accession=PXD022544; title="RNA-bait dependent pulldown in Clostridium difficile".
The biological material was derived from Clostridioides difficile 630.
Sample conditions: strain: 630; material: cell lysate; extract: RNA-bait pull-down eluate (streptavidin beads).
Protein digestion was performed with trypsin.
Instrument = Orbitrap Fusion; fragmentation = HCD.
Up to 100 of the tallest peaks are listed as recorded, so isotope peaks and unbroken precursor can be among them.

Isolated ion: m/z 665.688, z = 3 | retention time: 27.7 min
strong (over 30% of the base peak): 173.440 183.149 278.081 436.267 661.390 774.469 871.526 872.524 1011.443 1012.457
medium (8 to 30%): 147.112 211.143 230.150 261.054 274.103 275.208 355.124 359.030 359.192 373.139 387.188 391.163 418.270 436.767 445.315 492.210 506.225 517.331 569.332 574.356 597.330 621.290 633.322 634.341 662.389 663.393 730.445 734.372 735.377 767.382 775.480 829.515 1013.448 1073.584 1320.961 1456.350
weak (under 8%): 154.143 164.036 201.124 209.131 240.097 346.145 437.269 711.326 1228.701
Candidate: M[Dioxidation]NITKFEDLPISEGIKK
Match confidence: high, 90%
PTMs: dioxidation on M1; Molecular formula: C88H147N21O29S; Monoisotopic mass: 1994.0394 Da; Matched intensity: 65%; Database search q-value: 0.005; Source protein: ATP-dependent RNA helicase CshA (CD630_07610, Q189V7); Species: Clostridioides difficile; Residues the ladder does not order: M1-N2, K5-F6, E7-D8, G14-I15
Marked peaks: y1 at 147.11, y2 at 275.21, y4 at 445.32, y5 at 574.36, y6 at 661.39, y7 at 774.47, y8 at 871.53, y8++ at 436.27, y11 at 1228.70, b2 at 278.08, b3 at 391.16, b4 at 492.21, b6 at 767.38, b8 at 1011.44, b8++ at 506.23, b2-NH3 at 261.05, LP-CO internal at 183.15, IS internal at 201.12, LP internal at 211.14, TK internal at 230.15, SEG internal at 274.10, ISEG internal at 387.19, y8++ 13C at 436.77, y8++ 13C2 at 437.27, y6 13C at 662.39, y6 13C2 at 663.39, y7 13C at 775.48, y8 13C at 872.52